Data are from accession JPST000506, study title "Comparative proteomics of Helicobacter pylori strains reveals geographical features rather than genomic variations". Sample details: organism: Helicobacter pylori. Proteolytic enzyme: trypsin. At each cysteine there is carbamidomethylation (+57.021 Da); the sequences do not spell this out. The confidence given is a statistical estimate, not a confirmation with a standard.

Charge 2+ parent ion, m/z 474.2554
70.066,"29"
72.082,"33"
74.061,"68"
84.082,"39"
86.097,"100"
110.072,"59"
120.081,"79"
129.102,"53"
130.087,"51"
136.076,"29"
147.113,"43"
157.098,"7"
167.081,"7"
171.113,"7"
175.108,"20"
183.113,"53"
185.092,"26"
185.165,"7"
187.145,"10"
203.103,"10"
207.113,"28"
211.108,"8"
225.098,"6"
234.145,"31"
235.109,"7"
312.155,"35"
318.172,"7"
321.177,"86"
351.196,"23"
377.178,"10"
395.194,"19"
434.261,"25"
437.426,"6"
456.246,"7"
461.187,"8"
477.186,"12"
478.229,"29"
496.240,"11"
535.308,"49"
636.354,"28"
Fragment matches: 147.113 = y1+, 234.145 = y2+, 321.177 = y3+, 434.261 = y4+, 535.308 = y5+, 636.354 = y6+, 211.108 = b2+, 312.155 = b3+, 129.102 = y1-H2O+, 130.087 = y1-NH3+, 395.194 = b4-H2O+, 496.240 = b5-H2O+, 183.113 = a2+, 175.108 = int(TT-CO), 185.092 = int(TT-H2O), 203.103 = int(TT), 72.082 = imm. V, 74.061 = imm. T, 84.082 = imm. K-NH3, 86.097 = imm. L/I
Proposed peptides:
1. [Gln->pyro-Glu]-QVTTTISSK [99%]
Mods: cyclisation to pyroglutamate on the N-terminus
Intensity explained: 68%
Precursor neutral mass: 946.496 Da